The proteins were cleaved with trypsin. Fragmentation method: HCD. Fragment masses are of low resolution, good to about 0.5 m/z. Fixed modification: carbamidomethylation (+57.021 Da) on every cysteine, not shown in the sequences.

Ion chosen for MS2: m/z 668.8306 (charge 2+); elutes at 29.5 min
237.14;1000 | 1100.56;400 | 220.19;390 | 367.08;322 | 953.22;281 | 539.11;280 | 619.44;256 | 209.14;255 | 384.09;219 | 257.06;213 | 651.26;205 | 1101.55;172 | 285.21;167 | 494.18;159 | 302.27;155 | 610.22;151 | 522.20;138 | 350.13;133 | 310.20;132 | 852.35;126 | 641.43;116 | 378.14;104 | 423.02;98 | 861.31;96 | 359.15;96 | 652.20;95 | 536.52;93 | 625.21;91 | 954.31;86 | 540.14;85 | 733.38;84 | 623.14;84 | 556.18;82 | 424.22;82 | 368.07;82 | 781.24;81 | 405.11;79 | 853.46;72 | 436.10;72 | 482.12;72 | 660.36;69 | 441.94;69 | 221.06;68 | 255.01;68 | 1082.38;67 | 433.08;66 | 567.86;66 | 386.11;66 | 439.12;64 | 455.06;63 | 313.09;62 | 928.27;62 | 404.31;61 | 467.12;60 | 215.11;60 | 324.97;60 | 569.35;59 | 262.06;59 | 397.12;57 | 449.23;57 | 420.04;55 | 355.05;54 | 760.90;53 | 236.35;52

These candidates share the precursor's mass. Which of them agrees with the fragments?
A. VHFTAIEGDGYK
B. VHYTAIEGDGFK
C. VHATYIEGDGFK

Best fit: A
Matches (b and y ions) = 12 for A, 7 for B and 8 for C.

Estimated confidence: 99%
Interpreted peaks:
310.20,y(2)
367.08,y(3)
482.12,y(4)
539.11,y(5)
781.24,y(7)
852.35,y(8)
953.22,y(9)
1100.56,y(10)
619.44,y(11)^2
237.14,b(2)
384.09,b(3)
556.18,b(5)
350.13,y(3)-17
522.20,y(5)-17
1082.38,y(10)-18
467.12,b(4)-18
209.14,a(2)
651.26,b(6)-18 or y(6)-17
368.07,y(3) isotope
540.14,y(5) isotope
853.46,y(8) isotope
954.31,y(9) isotope
1101.55,y(10) isotope